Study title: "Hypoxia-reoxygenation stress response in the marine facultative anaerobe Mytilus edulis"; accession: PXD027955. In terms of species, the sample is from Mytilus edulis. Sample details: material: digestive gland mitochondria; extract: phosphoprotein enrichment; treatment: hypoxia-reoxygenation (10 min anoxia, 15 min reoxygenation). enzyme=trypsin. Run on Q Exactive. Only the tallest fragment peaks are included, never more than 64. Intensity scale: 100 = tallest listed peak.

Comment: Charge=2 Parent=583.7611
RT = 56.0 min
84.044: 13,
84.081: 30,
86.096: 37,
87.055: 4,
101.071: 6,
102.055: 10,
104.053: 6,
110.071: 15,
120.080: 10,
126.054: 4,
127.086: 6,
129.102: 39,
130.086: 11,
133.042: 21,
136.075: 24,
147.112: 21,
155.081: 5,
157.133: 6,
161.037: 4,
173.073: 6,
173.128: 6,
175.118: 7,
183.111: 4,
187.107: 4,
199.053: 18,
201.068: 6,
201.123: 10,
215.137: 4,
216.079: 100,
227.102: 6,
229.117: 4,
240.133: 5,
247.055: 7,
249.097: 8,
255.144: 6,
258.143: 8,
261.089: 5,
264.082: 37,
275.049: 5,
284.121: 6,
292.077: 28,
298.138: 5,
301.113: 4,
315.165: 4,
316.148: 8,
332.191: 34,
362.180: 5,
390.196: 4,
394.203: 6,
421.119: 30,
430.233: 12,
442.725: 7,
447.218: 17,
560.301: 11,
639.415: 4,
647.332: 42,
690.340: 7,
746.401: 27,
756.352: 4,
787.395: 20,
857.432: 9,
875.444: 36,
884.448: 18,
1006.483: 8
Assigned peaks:
84.044  Imm-E-H2O
84.081  Imm-K-NH3
86.096  Imm-L/I
101.071  Imm-Q
102.055  Imm-E
104.053  Imm-M
129.102  y1-H2O
130.086  y1-NH3
133.042  a1
147.112  y1
173.128  int(SL-CO)
183.111  int(SL-H2O)
187.107  int(VS)
201.123  int(SL)
229.117  int(EV)
258.143  y2-NH3
261.089  int(ME)
264.082  a2
292.077  b2
298.138  int(EVS-H2O)
301.113  int(DGQ)
315.165  y3-NH3
316.148  int(EVS)
332.191  y3
421.119  b3
447.218  y4
560.301  y5
647.332  y6
746.401  y7
857.432  y8-H2O
875.444  y8
1006.483  y9
Proposed peptides: {"C[Carbamidomethyl]MEVSLDGQK": 0.99}
Mods: carbamidomethylation on C1; Formula: C46H79N13O18S2; Theoretical neutral mass: 1165.5107 Da; Share of listed intensity explained: 60%; Bonds covered: 8 of 9; Taxon: Mytilus edulis